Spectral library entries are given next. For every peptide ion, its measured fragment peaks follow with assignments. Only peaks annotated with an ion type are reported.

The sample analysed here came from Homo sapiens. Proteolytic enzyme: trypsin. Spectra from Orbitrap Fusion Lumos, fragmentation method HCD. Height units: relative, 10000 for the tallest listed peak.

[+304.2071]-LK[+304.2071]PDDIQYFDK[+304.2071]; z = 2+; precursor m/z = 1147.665
<pre>
850.603 10000 b2
1445.730 7786 y9 iso1
451.321 7578 y1
1444.724 4495 y9
418.299 4078 b1
1177.704 4046 b5
305.214 3963 intact tag
1419.856 3395 b7 iso1
1117.622 2801 y6
713.418 2536 y3
1418.851 1996 b7
1063.686 1817 b4 iso1
566.348 1797 y2
822.605 1606 a2
1062.685 1596 b4
1233.649 1541 y7 iso1
1232.646 1455 y7
939.022 1427 y10++
390.305 1157 a1
</pre>
Posterior probability: 99%

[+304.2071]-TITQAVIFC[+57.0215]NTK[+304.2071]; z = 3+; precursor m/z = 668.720
<pre>
819.490 10000 b5
918.559 7545 b6
451.321 6576 y1
666.412 4173 y3
552.368 3816 y2
973.510 3726 y5
519.347 3453 b2
748.453 3343 b4
826.442 3114 y4
120.081 2040 imm(F)
620.395 2028 b3
1031.642 1898 b7
602.384 1780 b3-H2O
406.263 1322 b1
649.386 1169 y3-NH3
956.485 1072 y5-NH3
1086.593 1036 y6
308.106 1023 FC[+57.0215] internal
212.103 1009 TQ-H2O internal
809.415 993 y4-NH3
275.081 879 C[+57.0215]N internal
534.358 792 y2-H2O
230.114 698 TQ internal
305.214 654 intact tag
730.442 604 b4-H2O
1069.571 604 y6-NH3
648.402 582 y3-H2O
791.497 544 a5
</pre>
Posterior probability: 99%

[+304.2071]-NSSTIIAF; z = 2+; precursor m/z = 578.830
<pre>
694.370 10000 b4
807.453 8281 b5
676.359 6304 b4-H2O
166.086 2494 y1
789.443 1875 b5-H2O
237.123 1830 y2
779.458 1549 a5
593.322 1106 b3
920.537 1039 b6
120.081 948 imm(F)
575.312 915 b3-H2O
419.258 702 b1
185.129 632 IA internal
506.290 623 b2
157.134 601 IA-CO internal
666.374 562 a4
305.215 211 intact tag
199.181 199 II-CO internal
991.573 185 b7
892.541 163 a6
227.175 132 II internal
565.326 120 a3
</pre>
Posterior probability: 99%

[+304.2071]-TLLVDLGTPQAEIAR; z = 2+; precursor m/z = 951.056
<pre>
1055.583 10000 y10
846.525 4328 b5
1269.679 4144 y12
632.430 4138 b3
1170.611 4096 y11
1382.762 3255 y13
519.346 3178 b2
1495.847 3085 y14
406.262 3078 b1
784.431 2417 y7
1117.679 2367 b8
942.499 2276 y9
731.499 2041 b4
942.050 1735 parent-H2O++
175.119 1260 y1
959.610 1079 b6
1016.631 941 b7
305.214 933 intact tag
359.240 924 y3
426.198 863 PQAE internal
885.479 633 y8
1099.668 608 b8-H2O
767.404 554 y7-NH3
604.436 485 a3
501.336 477 b2-H2O
378.267 445 a1
491.352 441 a2
226.118 437 PQ internal
559.320 420 y5
297.155 375 PQA internal
246.156 365 y2
488.282 324 y4
1542.872 317 b12
539.282 311 PQAEI internal
1153.586 300 y11-NH3
703.505 266 a4
1089.683 246 a8
</pre>
Posterior probability: 99%